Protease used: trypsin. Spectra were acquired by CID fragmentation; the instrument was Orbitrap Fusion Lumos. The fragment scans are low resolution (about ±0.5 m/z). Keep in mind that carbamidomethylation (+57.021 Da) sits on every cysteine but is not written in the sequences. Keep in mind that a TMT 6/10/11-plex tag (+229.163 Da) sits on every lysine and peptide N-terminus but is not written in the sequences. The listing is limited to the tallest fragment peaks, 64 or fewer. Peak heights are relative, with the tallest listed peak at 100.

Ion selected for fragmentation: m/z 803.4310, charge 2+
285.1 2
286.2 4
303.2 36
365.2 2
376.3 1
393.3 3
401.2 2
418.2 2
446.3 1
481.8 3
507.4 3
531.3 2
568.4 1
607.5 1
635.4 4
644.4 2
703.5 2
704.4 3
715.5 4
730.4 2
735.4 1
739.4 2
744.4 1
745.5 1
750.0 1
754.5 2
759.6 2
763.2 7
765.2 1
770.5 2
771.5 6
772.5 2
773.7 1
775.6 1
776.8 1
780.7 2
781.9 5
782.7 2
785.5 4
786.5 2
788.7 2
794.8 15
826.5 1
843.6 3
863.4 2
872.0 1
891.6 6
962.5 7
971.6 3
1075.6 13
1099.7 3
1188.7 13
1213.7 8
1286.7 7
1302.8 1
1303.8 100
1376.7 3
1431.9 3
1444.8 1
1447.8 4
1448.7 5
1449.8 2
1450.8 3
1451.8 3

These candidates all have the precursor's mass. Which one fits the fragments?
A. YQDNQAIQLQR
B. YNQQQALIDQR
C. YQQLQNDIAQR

Best fit: B
Matched b and y ions: 7 for A, 20 for B and 6 for C.

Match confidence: 99%
Matched peaks: 303.2 is y2 | 418.2 is y3 | 531.3 is y4 | 644.4 is y5 | 715.5 is y6 | 843.6 is y7 | 971.6 is y8 | 1099.7 is y9 | 1213.7 is y10 | 393.3 is b1 | 507.4 is b2 | 635.4 is b3 | 891.6 is b5 | 962.5 is b6 | 1075.6 is b7 | 1188.7 is b8 | 1303.8 is b9 | 1431.9 is b10 | 286.2 is y2-NH3 | 1286.7 is b9-NH3 | 794.8 is parent-H2O++